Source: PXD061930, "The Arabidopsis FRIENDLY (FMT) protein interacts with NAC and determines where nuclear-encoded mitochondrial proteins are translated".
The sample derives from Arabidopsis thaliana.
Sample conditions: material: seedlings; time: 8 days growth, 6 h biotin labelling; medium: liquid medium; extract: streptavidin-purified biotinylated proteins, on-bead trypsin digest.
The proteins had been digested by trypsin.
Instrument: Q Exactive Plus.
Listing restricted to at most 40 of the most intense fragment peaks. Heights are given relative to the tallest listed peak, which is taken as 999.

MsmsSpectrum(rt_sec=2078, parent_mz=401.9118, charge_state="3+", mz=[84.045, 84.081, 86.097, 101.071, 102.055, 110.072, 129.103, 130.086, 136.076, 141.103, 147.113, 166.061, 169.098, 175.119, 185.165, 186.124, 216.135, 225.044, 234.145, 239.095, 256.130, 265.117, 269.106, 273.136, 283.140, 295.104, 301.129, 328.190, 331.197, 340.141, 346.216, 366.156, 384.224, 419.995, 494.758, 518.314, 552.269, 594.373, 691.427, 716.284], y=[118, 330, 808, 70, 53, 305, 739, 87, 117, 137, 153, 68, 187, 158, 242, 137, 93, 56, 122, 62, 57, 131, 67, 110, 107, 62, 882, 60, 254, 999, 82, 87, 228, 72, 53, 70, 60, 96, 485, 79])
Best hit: LVDGKPPPRPK (0.90)
Monoisotopic mass: 1202.7135 Da
Cleavages seen: 5 of 10
Neutral mass: 1202.714 Da
Order not shown by the fragments: L1-V2, G4-K5, P7-P10
Fragment matches: 84.081 = imm(K-NH3) | 86.097 = imm(L/I) | 129.103 = y1-H2O | 130.086 = y1-NH3 | 147.113 = y1 | 185.165 = a2 | 328.190 = b3 | 331.197 = y9^3+ | 346.216 = y6^2+ | 594.373 = y5 | 691.427 = y6